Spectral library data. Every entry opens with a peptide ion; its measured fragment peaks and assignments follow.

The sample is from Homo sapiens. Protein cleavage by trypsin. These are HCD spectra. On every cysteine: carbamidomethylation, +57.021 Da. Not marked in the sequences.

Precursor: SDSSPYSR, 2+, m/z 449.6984
<peaks>
115.050(5.9)
115.118(2.6)
129.102(6.5)
136.487(2.5)
146.092(2.6)
147.113(2.8)
149.045(3.5)
149.974(2.8)
157.061(33.5)
167.055(4.5)
168.056(3.3)
169.053(5.5)
175.072(33.4) a2
175.119(8.6) y1
203.066(39.0) b2
208.064(8.4)
232.061(28.2)
245.125(4.1) y2-17
261.638(8.3) y4^2
272.087(17.3) b3-18
312.466(3.5)
313.119(4.4)
329.818(4.4)
340.508(4.1)
346.991(7.0)
359.119(5.1) b4-18
361.026(57.3)
363.024(89.9)
414.864(7.4)
425.214(8.6) y3
432.668(4.9)
433.083(4.6)
522.266(100.0) y4
595.219(5.2)
609.296(25.3) y5
696.330(68.2) y6
811.350(6.2) y7
</peaks>
Reliability: 99%

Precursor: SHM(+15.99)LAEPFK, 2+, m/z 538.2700
<peaks>
110.072(7.2) Imm-H
129.102(23.0) y1-18
130.086(15.4) y1-17
136.076(15.1)
147.113(18.7) y1
149.044(6.1)
179.092(4.6)
195.087(5.8)
197.103(14.6) a2
207.087(5.8) b2-18
208.071(19.2)
217.133(8.2) int PF-28
225.098(100.0) b2
245.129(6.6) int PF
281.052(6.7)
283.049(7.3)
290.124(7.2)
294.181(7.4) y2
299.060(26.5)
301.060(33.9)
308.134(8.4) b3-64
372.132(4.9) b3
391.234(66.1) y3
403.211(4.7)
417.035(8.3)
446.220(4.8)
485.217(6.7) b4
502.271(5.3) y4-18
557.265(5.0)
568.252(4.8)
591.315(5.3) y5
621.297(4.9) b6-64
622.294(5.1)
628.297(15.6)
685.291(5.2) b6
704.397(23.6) y6
787.436(35.3) y7-64
851.425(7.4) y7
852.436(16.1)
906.893(4.8)
</peaks>
Reliability: 90%